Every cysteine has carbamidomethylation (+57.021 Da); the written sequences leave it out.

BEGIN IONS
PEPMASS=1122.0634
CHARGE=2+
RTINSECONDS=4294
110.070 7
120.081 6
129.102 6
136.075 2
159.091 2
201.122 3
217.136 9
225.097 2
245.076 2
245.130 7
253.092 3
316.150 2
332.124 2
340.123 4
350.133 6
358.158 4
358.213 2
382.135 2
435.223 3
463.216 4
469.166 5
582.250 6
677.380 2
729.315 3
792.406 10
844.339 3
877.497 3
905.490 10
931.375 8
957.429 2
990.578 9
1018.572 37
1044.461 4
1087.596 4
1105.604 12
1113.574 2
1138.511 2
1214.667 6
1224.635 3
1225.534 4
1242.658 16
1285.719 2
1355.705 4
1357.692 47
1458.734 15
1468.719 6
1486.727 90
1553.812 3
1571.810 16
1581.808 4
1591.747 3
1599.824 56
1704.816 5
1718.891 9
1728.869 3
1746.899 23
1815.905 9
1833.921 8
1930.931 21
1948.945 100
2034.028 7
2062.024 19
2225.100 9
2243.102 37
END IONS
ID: MIIYRDLISHDELFSDIY (99%)
Modified residues: none
Formula: C103H155N23O31S
Explained intensity: 89%
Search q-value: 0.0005
From protein: Translationally-controlled tumor protein (Tpt1, P63028)
Neutral mass: 2242.112 Da
Ions assigned:
1948.945 → b16
1486.727 → b12
1599.824 → b13
1357.692 → b11
2243.102 → prec
1018.572 → b8
1746.899 → b14
1930.931 → b16-H2O
2062.024 → b17
1242.658 → b10
1458.734 → a12
1105.604 → b9
905.490 → b7
792.406 → b6
217.136 → a2
1718.891 → a14
1815.905 → b15-H2O
990.578 → a8
1833.921 → b15
245.130 → b2
2034.028 → a17
110.070 → immonium H
1468.719 → b12-H2O
1214.667 → a10
350.133 → FSD internal
120.081 → immonium F
469.166 → SHDE internal
1704.816 → y14-H2O
1225.534 → y10
463.216 → LFSD internal
1087.596 → b9-H2O
1581.808 → b13-H2O
340.123 → SHD internal
358.158 → DEL internal
877.497 → a7
253.092 → HD internal
201.122 → IS internal
1728.869 → b14-H2O
136.075 → immonium Y
677.380 → b5
245.076 → DE internal
225.097 → SH internal
358.213 → b3
1138.511 → y9
332.124 → FSD-H2O internal
382.135 → HDE internal
316.150 → SDI internal

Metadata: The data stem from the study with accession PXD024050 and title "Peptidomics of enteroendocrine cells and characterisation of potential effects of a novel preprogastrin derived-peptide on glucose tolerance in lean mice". The sample under study is from Mus musculus. The workflow contained no protease digestion step. Data acquired on Q Exactive.